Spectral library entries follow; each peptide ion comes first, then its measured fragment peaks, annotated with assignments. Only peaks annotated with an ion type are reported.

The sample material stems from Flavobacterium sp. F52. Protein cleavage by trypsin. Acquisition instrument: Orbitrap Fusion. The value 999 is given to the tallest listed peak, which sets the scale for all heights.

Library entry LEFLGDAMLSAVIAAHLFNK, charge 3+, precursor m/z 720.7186
mz:215.142 ab:226 a2
mz:243.136 ab:422 b2
mz:244.093 ab:127 int(GDA)
mz:390.202 ab:861 b3
mz:408.219 ab:189 y3
mz:433.206 ab:147 int(FLGD)
mz:457.265 ab:249 y8++
mz:503.285 ab:131 b4
mz:521.308 ab:225 y4
mz:585.833 ab:350 y11++
mz:590.985 ab:129 y17+++
mz:642.378 ab:447 y12++
mz:658.368 ab:219 y5
mz:707.892 ab:293 y13++
mz:729.400 ab:474 y6
mz:743.417 ab:263 y14++
mz:746.364 ab:175 b7
mz:800.438 ab:861 y7
mz:829.440 ab:999 y16++
mz:885.979 ab:338 y17++
mz:913.524 ab:713 y8
mz:959.511 ab:486 y18++
mz:1012.592 ab:422 y9
mz:1170.666 ab:362 y11
Certainty: 0.99

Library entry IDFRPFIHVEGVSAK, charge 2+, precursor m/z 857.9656
mz:305.179 ab:123 y3
mz:444.245 ab:161 y5-NH3
mz:461.267 ab:66 y5
mz:563.314 ab:64 b9++
mz:689.381 ab:66 y7
mz:740.391 ab:88 b13-H2O++
mz:743.912 ab:999 y13++
mz:749.393 ab:123 b13++
mz:776.413 ab:182 b6
mz:848.956 ab:89 p-H2O++
mz:849.460 ab:171 p-NH3++
Certainty: 0.99